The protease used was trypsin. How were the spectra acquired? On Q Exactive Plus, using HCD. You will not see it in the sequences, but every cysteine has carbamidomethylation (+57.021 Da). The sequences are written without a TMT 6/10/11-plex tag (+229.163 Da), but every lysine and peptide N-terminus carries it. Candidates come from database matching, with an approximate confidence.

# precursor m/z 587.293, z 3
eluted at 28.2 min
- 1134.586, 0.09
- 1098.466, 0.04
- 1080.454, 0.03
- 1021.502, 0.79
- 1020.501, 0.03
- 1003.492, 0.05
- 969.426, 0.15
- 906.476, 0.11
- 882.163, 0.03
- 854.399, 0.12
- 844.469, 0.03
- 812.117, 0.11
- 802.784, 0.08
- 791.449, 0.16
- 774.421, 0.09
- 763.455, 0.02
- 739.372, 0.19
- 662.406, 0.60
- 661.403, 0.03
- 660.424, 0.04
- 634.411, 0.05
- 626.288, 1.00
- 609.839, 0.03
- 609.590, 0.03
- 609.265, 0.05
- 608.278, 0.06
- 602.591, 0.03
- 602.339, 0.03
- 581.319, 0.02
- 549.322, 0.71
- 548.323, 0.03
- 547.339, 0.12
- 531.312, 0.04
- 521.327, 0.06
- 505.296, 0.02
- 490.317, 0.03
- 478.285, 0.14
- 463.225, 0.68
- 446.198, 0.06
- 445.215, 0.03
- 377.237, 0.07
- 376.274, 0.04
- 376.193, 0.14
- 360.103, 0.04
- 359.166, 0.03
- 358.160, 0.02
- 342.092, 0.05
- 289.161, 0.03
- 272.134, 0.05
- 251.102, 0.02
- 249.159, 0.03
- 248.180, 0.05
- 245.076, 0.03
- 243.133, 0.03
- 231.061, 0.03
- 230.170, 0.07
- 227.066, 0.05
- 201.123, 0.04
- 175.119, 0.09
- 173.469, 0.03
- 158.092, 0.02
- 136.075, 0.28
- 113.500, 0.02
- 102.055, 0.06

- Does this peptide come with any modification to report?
  No reportable modification.

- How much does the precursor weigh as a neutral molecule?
  The m/z less the proton mass (1.00728), all multiplied by 3, is 1758.857 Da.

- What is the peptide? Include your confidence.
  FTALEDDLYSSNR
How sure: 0.99

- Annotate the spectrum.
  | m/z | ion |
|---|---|
| 175.119 | y(1) |
| 289.161 | y(2) |
| 376.193 | y(3) |
| 463.225 | y(4) |
| 626.288 | y(5) |
| 739.372 | y(6) |
| 854.399 | y(7) |
| 969.426 | y(8) |
| 1098.466 | y(9) |
| 377.237 | b(1) |
| 478.285 | b(2) |
| 549.322 | b(3) |
| 662.406 | b(4) |
| 791.449 | b(5) |
| 906.476 | b(6) |
| 1021.502 | b(7) |
| 1134.586 | b(8) |
| 158.092 | y(1)-NH3 |
| 272.134 | y(2)-NH3 |
| 359.166 | y(3)-NH3 |
| 445.215 | y(4)-H2O |
| 446.198 | y(4)-NH3 |
| 608.278 | y(5)-H2O |
| 609.265 | y(5)-NH3 |
| 1080.454 | y(9)-H2O |
| 531.312 | b(3)-H2O |
| 1003.492 | b(7)-H2O |
| 521.327 | a(3) |
| 634.411 | a(4) |
| 763.455 | a(5) |
| 227.066 | ED-H2O internal |
| 231.061 | DD internal |
| 243.133 | LE internal |
| 245.076 | ED internal |
| 251.102 | YS internal |
| 342.092 | EDD-H2O internal |
| 358.160 | LED internal |
| 360.103 | EDD internal |
| 102.055 | imm E |
| 136.075 | imm Y |
| 230.170 | intact tag |

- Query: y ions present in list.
  y1, y2, y3, y4, y5, y6, y7, y8 and y9.